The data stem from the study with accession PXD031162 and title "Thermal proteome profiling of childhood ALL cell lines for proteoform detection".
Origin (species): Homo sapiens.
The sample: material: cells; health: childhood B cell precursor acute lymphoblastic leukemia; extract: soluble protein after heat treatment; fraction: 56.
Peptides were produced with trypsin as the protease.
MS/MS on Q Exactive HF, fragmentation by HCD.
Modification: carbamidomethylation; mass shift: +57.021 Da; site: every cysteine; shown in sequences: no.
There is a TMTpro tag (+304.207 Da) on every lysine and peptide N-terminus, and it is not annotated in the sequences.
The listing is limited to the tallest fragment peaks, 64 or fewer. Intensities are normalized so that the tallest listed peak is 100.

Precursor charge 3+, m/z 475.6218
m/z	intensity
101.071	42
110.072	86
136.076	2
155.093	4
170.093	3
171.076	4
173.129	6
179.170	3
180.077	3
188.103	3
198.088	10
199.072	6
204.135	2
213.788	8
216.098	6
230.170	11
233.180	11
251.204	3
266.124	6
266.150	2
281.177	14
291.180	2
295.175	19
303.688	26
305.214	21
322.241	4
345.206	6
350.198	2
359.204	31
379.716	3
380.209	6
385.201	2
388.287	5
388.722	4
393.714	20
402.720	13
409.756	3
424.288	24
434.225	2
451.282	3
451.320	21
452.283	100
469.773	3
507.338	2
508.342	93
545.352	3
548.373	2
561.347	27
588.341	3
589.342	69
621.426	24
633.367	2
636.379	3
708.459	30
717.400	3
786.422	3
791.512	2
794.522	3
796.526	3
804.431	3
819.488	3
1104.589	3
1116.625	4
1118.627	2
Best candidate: FHQSIGK
Match confidence: firm
Next best: nothing close
PTMs: only the fixed ones | Calculated monoisotopic mass: 1423.8433 Da | Precursor error: +0.2 ppm | Matched intensity: 79% | Cleavages seen: 6 of 6 | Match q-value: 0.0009 | Protein match: Set1/Ash2 histone methyltransferase complex subunit ASH2 (ASH2L, Q9UBL3) | Position in protein: 468-474 | Species: Homo sapiens | Neutral mass: 1423.844 Da | Order not fixed by the main ion series: none
Marked peaks: 451.320 = y1 +K | 508.342 = y2 +G | 621.426 = y3 +I | 708.459 = y4 +S | 452.283 = b1 +F | 589.342 = b2 +H | 295.175 = b2++ | 717.400 = b3 +Q | 359.204 = b3++ | 804.431 = b4 +S | 402.720 = b4++ | 819.488 = y5-NH3 | 409.756 = y5-H2O++ | 350.198 = b3-H2O++ | 786.422 = b4-H2O | 393.714 = b4-H2O++ | 424.288 = a1 | 561.347 = a2 | 188.103 = int. QS-CO | 198.088 = int. QS-H2O | 216.098 = int. QS | 266.124 = int. HQ | 101.071 = Q immonium | 110.072 = H immonium | 305.214 = whole tag